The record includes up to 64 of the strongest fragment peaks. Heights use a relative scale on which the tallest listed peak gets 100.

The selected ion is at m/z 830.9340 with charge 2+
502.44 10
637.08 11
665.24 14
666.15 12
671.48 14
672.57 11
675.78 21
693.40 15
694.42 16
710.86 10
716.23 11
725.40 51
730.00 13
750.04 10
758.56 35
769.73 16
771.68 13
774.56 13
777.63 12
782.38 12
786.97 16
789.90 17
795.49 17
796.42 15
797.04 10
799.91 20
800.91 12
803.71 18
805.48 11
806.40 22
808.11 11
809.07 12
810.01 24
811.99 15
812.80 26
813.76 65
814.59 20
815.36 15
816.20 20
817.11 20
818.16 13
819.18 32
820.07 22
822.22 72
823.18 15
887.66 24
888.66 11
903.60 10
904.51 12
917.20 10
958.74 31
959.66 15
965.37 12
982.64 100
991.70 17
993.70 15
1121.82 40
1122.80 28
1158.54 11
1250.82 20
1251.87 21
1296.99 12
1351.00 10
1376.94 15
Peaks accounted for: 671.48: y6, 758.56: y7 +S, 887.66: y8 +E, 958.74: y9 +A, 1121.82: y10 +Y, 1250.82: y11 +E, 903.60: b8, 774.56: b7 or y14^2, 822.22: precursor-H2O^2, 888.66: y8 iso1, 959.66: y9 iso1, 1122.80: y10 iso1
ID: LVVVEYAESHSVNSK
Estimated probability: 99%
Elemental formula: C73H117N19O25; Calculated mass: 1659.8468 Da; Precursor mass error: +4.0 ppm; Backbone bonds with an ion: 6 of 14; Observed mass: 1659.853 Da; Order taken from the database: L1-V4, H10-K15

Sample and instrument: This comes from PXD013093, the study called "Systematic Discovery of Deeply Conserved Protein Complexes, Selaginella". The sample material stems from Selaginella moellendorffii. Experimental condition: run type: fraction series; material: green tissue; extract: native protein extract, size exclusion chromatography; fraction: SEC fraction 20. Enzymatic digestion was performed using trypsin. Mass spectrometer used: Orbitrap Fusion Lumos. The fragment scans are low resolution (about ±0.5 m/z).